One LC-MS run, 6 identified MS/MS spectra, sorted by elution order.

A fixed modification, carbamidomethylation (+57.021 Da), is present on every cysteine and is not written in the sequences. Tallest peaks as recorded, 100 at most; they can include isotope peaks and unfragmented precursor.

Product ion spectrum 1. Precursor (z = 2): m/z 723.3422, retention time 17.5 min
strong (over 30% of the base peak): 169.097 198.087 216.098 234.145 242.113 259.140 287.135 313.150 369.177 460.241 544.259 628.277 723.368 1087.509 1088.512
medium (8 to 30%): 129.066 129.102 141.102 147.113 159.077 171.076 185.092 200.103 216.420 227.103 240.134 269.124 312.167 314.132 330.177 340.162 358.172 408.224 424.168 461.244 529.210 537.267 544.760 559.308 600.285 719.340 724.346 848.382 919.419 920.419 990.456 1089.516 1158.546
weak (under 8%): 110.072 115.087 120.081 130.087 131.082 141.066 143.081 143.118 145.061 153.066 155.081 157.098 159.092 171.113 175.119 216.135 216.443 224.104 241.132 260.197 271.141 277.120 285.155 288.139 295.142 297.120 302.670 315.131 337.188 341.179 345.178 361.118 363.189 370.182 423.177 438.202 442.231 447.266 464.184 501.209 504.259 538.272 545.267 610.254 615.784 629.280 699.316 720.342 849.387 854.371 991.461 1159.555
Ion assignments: 147.113: y1 +K; 234.145: y2 +S; 363.189: y3 +E; 460.241: y4 +P; 559.308: y5 +V; 719.340: y6 +C; 848.382: y7 +E; 919.419: y8 +A; 990.456: y9 +A; 1087.509: y10 +P; 544.259: y10(2+); 1158.546: y11 +A; 159.077: b2 +AS; 216.098: b3 +G; 287.135: b4 +A; 358.172: b5 +A; 129.102: y1-18; 130.087: y1-17; 216.135: y2-18; 345.178: y3-18; 442.231: y4-18; 141.066: b2-18; 198.087: b3-18; 269.124: b4-18; 340.162: b5-18; 131.082: a2; 259.140: a4; 330.177: a5; 115.087: AA-28 internal; 129.066: GA internal; 141.102: AP-28 internal; 143.081: AA internal; 145.061: SG internal; 169.097: AP internal; 200.103: GAA internal; 227.103: PE internal; 240.134: AAP internal; 361.118: AEC internal; 369.177: PAAE internal; 529.210: PAAEC internal; 628.277: PAAECV internal; 288.139: b4 iso1; 370.182: PAAE internal iso1; 461.244: y4 iso1; 544.760: y10(2+) iso1; 629.280: PAAECV internal iso1; 720.342: y6 iso1; 849.387: y7 iso1; 920.419: y8 iso1; 991.461: y9 iso1; 1088.512: y10 iso1; 1089.516: y10 iso2; 1159.555: y11 iso1
Interpretation: ASGAAPAAECVPESK as its M+1 isotope 99%
Modifications: only the fixed ones; Calculated monoisotopic mass: 1443.6664 Da; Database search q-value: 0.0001; Precursor neutral mass: 1444.670 Da (M+1 peak)

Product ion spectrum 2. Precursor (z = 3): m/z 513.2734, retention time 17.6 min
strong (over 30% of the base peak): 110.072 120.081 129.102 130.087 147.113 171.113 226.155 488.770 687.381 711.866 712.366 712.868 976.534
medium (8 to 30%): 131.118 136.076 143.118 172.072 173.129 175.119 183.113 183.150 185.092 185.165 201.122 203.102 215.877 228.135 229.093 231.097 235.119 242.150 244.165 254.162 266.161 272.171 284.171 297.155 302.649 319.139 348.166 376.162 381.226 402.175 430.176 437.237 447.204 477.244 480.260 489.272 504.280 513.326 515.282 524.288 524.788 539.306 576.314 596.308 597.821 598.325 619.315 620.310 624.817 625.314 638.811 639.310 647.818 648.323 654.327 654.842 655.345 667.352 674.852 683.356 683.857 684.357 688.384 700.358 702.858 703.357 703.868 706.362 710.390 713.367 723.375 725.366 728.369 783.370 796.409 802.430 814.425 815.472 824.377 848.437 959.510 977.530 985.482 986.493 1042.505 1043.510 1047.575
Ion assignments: 147.113: y1 +K; 284.171: y2 +H; 381.226: y3 +P; 723.375: y7; 976.534: y9 +PR; 488.770: y9(2+); 1047.575: y10 +A; 524.288: y10(2+); 597.821: y11(2+) +F; 654.842: y12(2+) +N; 683.356: y13(2+) +G; 711.866: y14(2+) +G; 171.113: b2 +LG; 228.135: b3 +G; 129.102: y1-18; 130.087: y1-17; 266.161: y2-18; 959.510: y9-17; 480.260: y9-17(2+); 515.282: y10-18(2+); 702.858: y14-18(2+); 703.357: y14-17(2+); 796.409: b8-17; 143.118: a2; 229.093: GGN internal; 319.139: GNF internal; 376.162: GGNF internal; 110.072: immonium H; 120.081: immonium F; 489.272: y9(2+) iso1; 524.788: y10(2+) iso1; 598.325: y11(2+) iso1; 655.345: y12(2+) iso1; 683.857: y13(2+) iso1; 684.357: y13(2+) iso2; 712.366: y14(2+) iso1; 712.868: y14(2+) iso2; 713.367: y14(2+) iso3; 977.530: y9 iso1
Interpretation: LGGNFAPRPSTGPHK as its M+2 isotope 90%
Modifications: none; Calculated monoisotopic mass: 1534.8005 Da; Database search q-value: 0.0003; Precursor neutral mass: 1536.798 Da (M+2 peak)

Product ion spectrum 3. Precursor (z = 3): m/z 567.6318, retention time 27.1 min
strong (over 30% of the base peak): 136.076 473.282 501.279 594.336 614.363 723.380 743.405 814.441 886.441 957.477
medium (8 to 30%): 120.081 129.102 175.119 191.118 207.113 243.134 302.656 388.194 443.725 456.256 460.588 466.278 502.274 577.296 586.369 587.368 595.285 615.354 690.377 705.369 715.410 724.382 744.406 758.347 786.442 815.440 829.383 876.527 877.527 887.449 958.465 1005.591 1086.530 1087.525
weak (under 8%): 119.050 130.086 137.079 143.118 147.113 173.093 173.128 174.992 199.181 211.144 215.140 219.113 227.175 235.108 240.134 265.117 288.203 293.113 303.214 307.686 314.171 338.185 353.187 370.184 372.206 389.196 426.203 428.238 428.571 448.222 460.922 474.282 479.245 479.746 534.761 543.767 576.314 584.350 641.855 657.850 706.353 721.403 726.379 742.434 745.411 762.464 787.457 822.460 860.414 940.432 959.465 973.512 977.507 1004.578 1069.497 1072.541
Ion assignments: 147.113: y1 +K; 303.214: y2 +R; 466.278: y3 +Y; 594.336: y4 +Q; 723.380: y5 +E; 886.441: y6 +Y; 443.725: y6(2+); 957.477: y7 +A; 479.245: y7(2+); 1086.530: y8 +E; 543.767: y8(2+); 388.194: b4; 501.279: b5 +I; 614.363: b6 +L; 307.686: b6(2+); 743.405: b7 +E; 372.206: b7(2+); 814.441: b8 +A; 977.507: b9 +Y; 129.102: y1-18; 130.086: y1-17; 705.369: y5-18; 706.353: y5-17; 353.187: y5-18(2+); 1069.497: y8-17; 534.761: y8-18(2+); 370.184: b4-18; 726.379: b7-17; 473.282: a5; 586.369: a6; 715.410: a7; 786.442: a8; 199.181: IL-28 internal; 207.113: AY-28 internal; 215.140: LE-28 internal; 227.175: IL internal; 235.108: AY internal; 243.134: LE internal; 265.117: YE-28 internal; 293.113: YE internal; 314.171: LEA internal; 136.076: immonium Y; 137.079: immonium Y iso1; 389.196: b4 iso1; 474.282: a5 iso1; 479.746: y7(2+) iso1; 587.368: a6 iso1; 724.382: y5 iso1; 744.406: b7 iso1; 745.411: b7 iso2; 815.440: b8 iso1; 887.449: y6 iso1; 1087.525: y8 iso1
Interpretation: RGSSILEAYEQYRK as its M+1 isotope 99%
Modifications: none; Calculated monoisotopic mass: 1698.8689 Da; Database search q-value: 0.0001; Precursor neutral mass: 1699.874 Da (M+1 peak)

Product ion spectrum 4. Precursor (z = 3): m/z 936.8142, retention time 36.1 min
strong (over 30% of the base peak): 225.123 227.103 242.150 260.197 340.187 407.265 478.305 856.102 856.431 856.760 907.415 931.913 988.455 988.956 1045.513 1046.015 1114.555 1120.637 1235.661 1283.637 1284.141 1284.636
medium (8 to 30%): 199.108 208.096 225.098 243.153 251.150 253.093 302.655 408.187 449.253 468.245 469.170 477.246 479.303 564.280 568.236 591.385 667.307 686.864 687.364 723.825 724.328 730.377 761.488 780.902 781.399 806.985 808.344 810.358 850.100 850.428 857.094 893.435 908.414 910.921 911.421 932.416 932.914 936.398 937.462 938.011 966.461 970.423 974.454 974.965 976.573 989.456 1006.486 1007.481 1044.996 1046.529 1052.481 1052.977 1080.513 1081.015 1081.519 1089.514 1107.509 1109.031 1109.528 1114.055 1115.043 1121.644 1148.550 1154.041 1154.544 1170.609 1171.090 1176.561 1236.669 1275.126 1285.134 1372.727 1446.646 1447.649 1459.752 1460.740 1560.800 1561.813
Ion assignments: 260.197: y2 +IK; 407.265: y3 +F; 478.305: y4 +A; 591.385: y5 +I; 761.488: y7 +GL; 976.573: y9 +TN; 1120.637: y11 +GS; 1235.661: y12 +D; 1372.727: y13 +H; 686.864: y13(2+); 1459.752: y14 +S; 730.377: y14(2+); 1560.800: y15 +T; 780.902: y15(2+); 1045.513: y20(2+); 1114.055: y21(2+) +H; 1170.609: y22(2+) +I; 1283.637: y24(2+) +PE; 856.102: y24(3+); 242.150: b2 +LQ; 468.245: b4 +PE; 1148.550: b10; 1052.481: b20(2+); 1109.031: b21(2+) +L; 225.123: b2-17; 907.415: b17-18(2+); 199.108: PE-28 internal; 225.098: HS internal; 227.103: PE internal; 251.150: IH internal; 253.093: HD internal; 340.187: PEI internal; 469.170: HSED internal; 477.246: PEIH internal; 564.280: PEIHS internal; 243.153: b2 iso1; 479.303: y4 iso1; 687.364: y13(2+) iso1; 781.399: y15(2+) iso1; 856.431: y24(3+) iso1; 856.760: y24(3+) iso2; 857.094: y24(3+) iso3; 1046.015: y20(2+) iso1; 1052.977: b20(2+) iso1; 1109.528: b21(2+) iso1; 1114.555: y21(2+) iso1; 1121.644: y11 iso1; 1236.669: y12 iso1; 1284.141: y24(2+) iso1; 1284.636: y24(2+) iso2; 1285.134: y24(2+) iso3; 1561.813: y15 iso1
Interpretation: LQPEIHSEDVVTSHDGSTNGLIAFIK as its M+1 isotope 99%
Modifications: none; Calculated monoisotopic mass: 2806.4137 Da; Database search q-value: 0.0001; Precursor neutral mass: 2807.421 Da (M+1 peak)

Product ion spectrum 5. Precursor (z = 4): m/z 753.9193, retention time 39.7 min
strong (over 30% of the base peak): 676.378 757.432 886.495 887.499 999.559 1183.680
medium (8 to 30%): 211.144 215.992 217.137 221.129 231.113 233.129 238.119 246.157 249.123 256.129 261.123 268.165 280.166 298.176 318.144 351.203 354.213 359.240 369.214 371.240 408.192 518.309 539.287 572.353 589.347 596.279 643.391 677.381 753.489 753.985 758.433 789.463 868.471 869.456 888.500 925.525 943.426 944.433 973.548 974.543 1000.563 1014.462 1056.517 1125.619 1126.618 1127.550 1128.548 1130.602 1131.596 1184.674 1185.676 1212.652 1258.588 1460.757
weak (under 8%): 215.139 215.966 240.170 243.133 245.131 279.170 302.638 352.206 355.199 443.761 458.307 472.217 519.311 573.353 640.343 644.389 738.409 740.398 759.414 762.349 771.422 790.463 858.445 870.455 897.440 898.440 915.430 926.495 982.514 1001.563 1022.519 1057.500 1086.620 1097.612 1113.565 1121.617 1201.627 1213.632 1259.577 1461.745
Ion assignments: 371.240: y3 +PVR; 518.309: y4 +F; 589.347: y5 +A; 676.378: y6 +S; 789.463: y7 +I; 443.761: y8(2+) +P; 973.548: y9 +S; 1086.620: y10 +L; 1183.680: y11 +P; 249.123: b2 +FT; 1460.757: b14; 354.213: y3-17; 231.113: b2-18; 318.144: b3-18; 221.129: a2; 238.119: SPA-18 internal; 256.129: SPA internal; 268.165: PAV internal; 280.166: PLS-18 internal; 298.176: PLS internal; 355.199: SPAV internal; 369.214: PGLT internal; 519.311: y4 iso1; 677.381: y6 iso1; 790.463: y7 iso1; 974.543: y9 iso1; 1184.674: y11 iso1; 1185.676: y11 iso2
Interpretation: FTSPAVSPPRPSHVPGLTPLSPISAFPVR as its M+1 isotope 90%
Modifications: none; Calculated monoisotopic mass: 3010.6393 Da; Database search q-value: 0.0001; Precursor neutral mass: 3011.648 Da (M+1 peak)

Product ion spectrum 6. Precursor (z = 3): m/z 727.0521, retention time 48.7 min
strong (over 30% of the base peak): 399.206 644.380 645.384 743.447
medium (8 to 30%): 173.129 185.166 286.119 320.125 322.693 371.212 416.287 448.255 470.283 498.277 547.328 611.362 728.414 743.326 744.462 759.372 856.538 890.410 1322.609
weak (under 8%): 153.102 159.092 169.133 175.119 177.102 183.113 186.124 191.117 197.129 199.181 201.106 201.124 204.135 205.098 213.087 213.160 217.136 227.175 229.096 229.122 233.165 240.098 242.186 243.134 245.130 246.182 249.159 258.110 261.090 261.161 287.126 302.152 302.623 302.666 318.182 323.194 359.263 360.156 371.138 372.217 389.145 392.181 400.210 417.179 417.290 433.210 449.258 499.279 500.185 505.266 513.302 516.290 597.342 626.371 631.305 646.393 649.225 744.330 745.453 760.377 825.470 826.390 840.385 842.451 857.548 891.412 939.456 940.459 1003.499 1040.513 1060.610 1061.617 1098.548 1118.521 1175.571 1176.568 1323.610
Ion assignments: 246.182: y2 +VK; 359.263: y3 +L; 416.287: y4 +G; 547.328: y5 +M; 644.380: y6 +P; 322.693: y6(2+); 743.447: y7 +V; 856.538: y8 +L; 1060.610: y10 +GF; 242.186: b2 +LK; 631.305: b5 +EME; 759.372: b6 +Q; 890.410: b7 +M; 1003.499: b8 +L; 1118.521: b9 +D; 1322.609: b11 +GF; 286.119: PMG internal; 302.152: MGL internal; 318.182: GFL internal; 320.125: DGF internal; 360.156: MLD internal; 371.138: MEQ-18 internal; 389.145: MEQ internal; 399.206: PMGL internal; 417.179: MLDG internal; 433.210: LDGF internal; 498.277: PMGLV internal; 323.194: y6(2+) iso1; 400.210: PMGL internal iso1; 417.290: y4 iso1; 499.279: PMGLV internal iso1; 645.384: y6 iso1; 646.393: y6 iso2; 760.377: b6 iso1; 857.548: y8 iso1; 891.412: b7 iso1; 1061.617: y10 iso1; 1323.610: b11 iso1
Interpretation: LKEMEQMLDGFLVPMGLVK as its M+1 isotope 99%
Modifications: none; Calculated monoisotopic mass: 2177.1298 Da; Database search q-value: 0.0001; Precursor neutral mass: 2178.134 Da (M+1 peak)

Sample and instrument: The specimen is from Echinococcus multilocularis. Experimental condition: material: metacestode vesicle tissue; method: nanoLC C18, Q Exactive, data-dependent label-free. Proteolysis: trypsin. Fragmentation type: HCD.